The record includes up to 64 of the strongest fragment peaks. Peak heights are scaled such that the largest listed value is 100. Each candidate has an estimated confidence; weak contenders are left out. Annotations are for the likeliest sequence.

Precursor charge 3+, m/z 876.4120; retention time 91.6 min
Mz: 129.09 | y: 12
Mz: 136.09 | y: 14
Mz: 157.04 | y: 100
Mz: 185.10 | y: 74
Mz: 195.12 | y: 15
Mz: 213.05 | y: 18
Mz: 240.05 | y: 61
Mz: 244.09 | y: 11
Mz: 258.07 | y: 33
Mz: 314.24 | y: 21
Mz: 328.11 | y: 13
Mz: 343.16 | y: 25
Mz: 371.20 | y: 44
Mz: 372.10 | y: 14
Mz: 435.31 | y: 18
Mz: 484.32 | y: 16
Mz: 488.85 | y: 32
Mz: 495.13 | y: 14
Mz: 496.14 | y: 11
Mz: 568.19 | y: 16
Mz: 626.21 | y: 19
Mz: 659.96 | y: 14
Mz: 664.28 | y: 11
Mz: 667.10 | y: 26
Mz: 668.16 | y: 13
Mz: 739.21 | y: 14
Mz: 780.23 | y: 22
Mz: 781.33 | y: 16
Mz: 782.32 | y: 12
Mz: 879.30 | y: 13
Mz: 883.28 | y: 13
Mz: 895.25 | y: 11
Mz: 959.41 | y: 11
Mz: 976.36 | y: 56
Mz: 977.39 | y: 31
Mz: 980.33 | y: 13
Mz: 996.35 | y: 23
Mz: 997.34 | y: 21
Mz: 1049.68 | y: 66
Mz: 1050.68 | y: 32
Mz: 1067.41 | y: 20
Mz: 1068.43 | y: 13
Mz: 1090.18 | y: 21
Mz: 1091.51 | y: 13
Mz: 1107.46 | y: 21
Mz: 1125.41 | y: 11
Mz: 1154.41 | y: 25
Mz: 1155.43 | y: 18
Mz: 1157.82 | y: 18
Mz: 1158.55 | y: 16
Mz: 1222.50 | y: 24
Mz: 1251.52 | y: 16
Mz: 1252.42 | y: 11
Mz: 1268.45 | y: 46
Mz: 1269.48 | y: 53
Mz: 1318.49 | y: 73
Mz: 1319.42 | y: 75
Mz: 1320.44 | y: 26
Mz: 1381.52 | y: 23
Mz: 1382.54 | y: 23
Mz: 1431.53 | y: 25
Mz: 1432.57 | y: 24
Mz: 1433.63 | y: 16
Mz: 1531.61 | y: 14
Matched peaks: 157.04: a2 or y1-H2O; 185.10: b2; 314.24: b3 or b6(2+); 435.31: y3; 488.85: y8(2+); 659.96: y11(2+); 664.28: y5; 879.30: y7; 959.41: y8-NH3; 976.36: y8; 977.39: y8 13C; 1049.68: y18(2+); 1090.18: y9; 1107.46: y19(2+); 1157.82: y20(2+); 1222.50: y21(2+); 1269.48: y22-H2O(2+); 1318.49: y11; 1319.42: y11 13C; 1431.53: y12; 1432.57: y12 13C
Proposed sequence: ALETDPDSMHVLPMNPNTNDLFR - 0.99
Modifications: none; Molecular formula: C112H175N31O38S2; Bonds covered: 11 of 22; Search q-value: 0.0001; Precursor neutral mass: 2626.214 Da

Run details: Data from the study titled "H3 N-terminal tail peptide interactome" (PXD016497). The sample was prepared from Xenopus laevis. Protease: trypsin. Acquisition: HCD on Orbitrap Fusion. Fragment m/z values are accurate only to about 0.5.